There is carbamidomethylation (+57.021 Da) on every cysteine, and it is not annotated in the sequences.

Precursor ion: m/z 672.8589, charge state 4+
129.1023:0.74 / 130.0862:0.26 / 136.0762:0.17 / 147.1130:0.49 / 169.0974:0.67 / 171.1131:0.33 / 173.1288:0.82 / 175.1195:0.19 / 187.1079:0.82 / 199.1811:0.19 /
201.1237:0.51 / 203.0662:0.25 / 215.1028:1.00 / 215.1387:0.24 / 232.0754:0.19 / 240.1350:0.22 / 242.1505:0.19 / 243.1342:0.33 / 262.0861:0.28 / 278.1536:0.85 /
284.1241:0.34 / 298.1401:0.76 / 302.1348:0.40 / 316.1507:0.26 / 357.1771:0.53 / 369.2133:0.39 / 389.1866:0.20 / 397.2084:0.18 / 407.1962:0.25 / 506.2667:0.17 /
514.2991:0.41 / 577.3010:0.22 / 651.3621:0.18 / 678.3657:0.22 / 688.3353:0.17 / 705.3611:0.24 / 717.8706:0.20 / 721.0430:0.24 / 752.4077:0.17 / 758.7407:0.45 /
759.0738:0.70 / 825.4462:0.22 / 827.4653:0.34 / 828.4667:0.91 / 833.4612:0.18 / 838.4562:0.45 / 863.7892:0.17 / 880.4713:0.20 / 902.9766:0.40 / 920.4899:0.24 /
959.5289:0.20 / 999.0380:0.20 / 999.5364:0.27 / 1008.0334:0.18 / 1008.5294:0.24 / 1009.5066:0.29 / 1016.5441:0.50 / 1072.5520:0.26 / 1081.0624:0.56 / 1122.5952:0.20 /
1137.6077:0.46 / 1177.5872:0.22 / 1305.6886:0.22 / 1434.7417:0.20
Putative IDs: {"VDSLLENLEKIEKEQSKQAVEMK": 0.99}
Theoretical neutral mass: 2687.4051 Da
Error: +0.5 ppm
Intensity explained: 74%
Bond coverage: 20 of 22
Protein match: Heterogeneous nuclear ribonucleoproteins C1/C2 (HNRNPC, P07910)
Observed mass: 2687.406 Da
Fragment annotation: 129.1023 (y1-H2O); 130.0862 (y1-NH3); 147.1130 (y1); 171.1131 (int AV); 173.1288 (int SL-CO); 187.1079 (a2); 201.1237 (int SL); 203.0662 (int DS); 215.1028 (b2); 215.1387 (int LE-CO); 243.1342 (int LE); 278.1536 (y2); 284.1241 (b3-H2O); 298.1401 (int DSL-H2O); 302.1348 (b3); 316.1507 (int DSL); 357.1771 (int LEN); 389.1866 (y3-H2O); 397.2084 (b4-H2O); 407.1962 (y3); 506.2667 (y4); 577.3010 (y5); 688.3353 (y6-NH3); 705.3611 (y6); 717.8706 (y12 2+); 721.0430 (y18 3+); 758.7407 (y19 3+); 759.0738 (y19 3+ isotope); 825.4462 (y21 3+); 833.4612 (y7); 838.4562 (y14 2+); 863.7892 (y22 3+); 902.9766 (y15 2+); 920.4899 (y8); 959.5289 (y16 2+); 1008.0334 (y17-NH3 2+); 1008.5294 (y17-NH3 2+ isotope); 1016.5441 (y17 2+); 1072.5520 (y18-NH3 2+); 1081.0624 (y18 2+); 1137.6077 (y19 2+); 1177.5872 (y10); 1305.6886 (y11); 1434.7417 (y12)

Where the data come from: This one is from Homo sapiens. Sample conditions: clinical group: histologically normal; time: fetal; material: ovary; extract: basic reversed-phase peptide fractionation; method: basic reversed-phase fractionation, LTQ Orbitrap Elite; fraction: 23. The protease here was trypsin. The experiment used HCD for fragmentation.